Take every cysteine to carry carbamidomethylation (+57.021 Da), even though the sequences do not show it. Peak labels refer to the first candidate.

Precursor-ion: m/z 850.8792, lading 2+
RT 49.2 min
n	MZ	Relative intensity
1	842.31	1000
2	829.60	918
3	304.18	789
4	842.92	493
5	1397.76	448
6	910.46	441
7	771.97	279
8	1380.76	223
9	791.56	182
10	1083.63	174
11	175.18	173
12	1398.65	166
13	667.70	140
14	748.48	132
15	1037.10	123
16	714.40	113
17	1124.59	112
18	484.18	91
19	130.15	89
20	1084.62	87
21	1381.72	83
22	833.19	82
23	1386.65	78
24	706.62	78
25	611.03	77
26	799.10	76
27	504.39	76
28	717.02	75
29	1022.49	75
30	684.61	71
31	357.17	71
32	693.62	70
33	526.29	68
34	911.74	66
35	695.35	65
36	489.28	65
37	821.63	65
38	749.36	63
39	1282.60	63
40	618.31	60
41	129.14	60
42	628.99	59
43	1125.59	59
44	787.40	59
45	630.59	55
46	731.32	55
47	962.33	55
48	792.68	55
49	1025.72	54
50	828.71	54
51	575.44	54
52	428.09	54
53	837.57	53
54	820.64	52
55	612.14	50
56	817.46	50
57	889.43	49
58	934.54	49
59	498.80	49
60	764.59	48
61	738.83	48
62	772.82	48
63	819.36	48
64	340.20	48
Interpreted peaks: 175.18 [y_1] | 304.18 [y_2] | 618.31 [y_5] | 910.46 [y_7] | 1124.59 [y_9] | 1386.65 [y_11] | 771.97 [y_12^2] | 791.56 [b_6] | 1083.63 [b_8] | 1282.60 [b_10] | 1397.76 [b_11] | 1380.76 [b_11-17] | 842.31 [p-18^2] | 792.68 [b_6 iso1] | 1084.62 [b_8 iso1] | 1125.59 [y_9 iso1] | 1381.72 [b_11-17 iso1] | 1398.65 [b_11 iso1]
Interpretation: [Carbamyl]-DRYVVDYEQADER 55%

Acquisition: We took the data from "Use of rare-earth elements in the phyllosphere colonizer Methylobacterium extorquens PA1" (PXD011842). Sample organism: Methylorubrum extorquens PA1. The sample: strain: PA1; material: bacterial cells; setting: in planta (Arabidopsis thaliana phyllosphere). Digestion was done with trypsin. Acquired on Orbitrap Fusion with HCD. Fragment tolerance: 0.5 m/z.